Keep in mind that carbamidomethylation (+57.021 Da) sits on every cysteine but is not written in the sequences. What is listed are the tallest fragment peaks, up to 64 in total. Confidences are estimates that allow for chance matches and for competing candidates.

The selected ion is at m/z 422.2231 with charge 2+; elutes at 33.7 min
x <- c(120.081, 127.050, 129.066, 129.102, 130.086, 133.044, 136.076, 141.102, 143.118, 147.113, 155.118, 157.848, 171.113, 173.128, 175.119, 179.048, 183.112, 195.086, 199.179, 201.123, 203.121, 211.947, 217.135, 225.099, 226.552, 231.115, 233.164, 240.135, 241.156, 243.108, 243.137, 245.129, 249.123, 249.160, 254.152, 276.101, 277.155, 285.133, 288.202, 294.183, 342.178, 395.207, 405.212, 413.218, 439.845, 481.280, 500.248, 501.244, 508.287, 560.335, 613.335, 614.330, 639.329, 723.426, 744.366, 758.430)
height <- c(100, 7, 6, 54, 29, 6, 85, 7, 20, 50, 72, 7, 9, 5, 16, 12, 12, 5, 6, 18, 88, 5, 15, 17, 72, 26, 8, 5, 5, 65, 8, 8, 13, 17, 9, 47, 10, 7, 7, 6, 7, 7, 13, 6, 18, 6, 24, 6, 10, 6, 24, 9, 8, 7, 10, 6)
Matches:
1. VMISAVHS (prob. 0.99)
Modifications: none
Chemical formula: C36H62N10O11S
Mass error: -0.4 ppm
Bonds covered: 6 of 7
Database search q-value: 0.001
From protein: 8-amino-7-ketopelargonate synthase (CBS1_05690, A0ABX5QS44)
Organism: Fervidobacterium changbaicum
Peptide ends: one end was not made by the enzyme
Stretches of unproven order: H7-S8
Matched peaks:
203.121 → a2
225.099 → y2-18
231.115 → b2
243.108 → y2
342.178 → y3
395.207 → y4-18
413.218 → y4
500.248 → y5
613.335 → y6
744.366 → y7

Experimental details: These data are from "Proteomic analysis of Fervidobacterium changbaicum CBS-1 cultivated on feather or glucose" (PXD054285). Derived from Fervidobacterium changbaicum. Experimental condition: strain: CBS-1; genome: CP026721. The peptides result from digestion with trypsin. These spectra were measured on Orbitrap Exploris 480.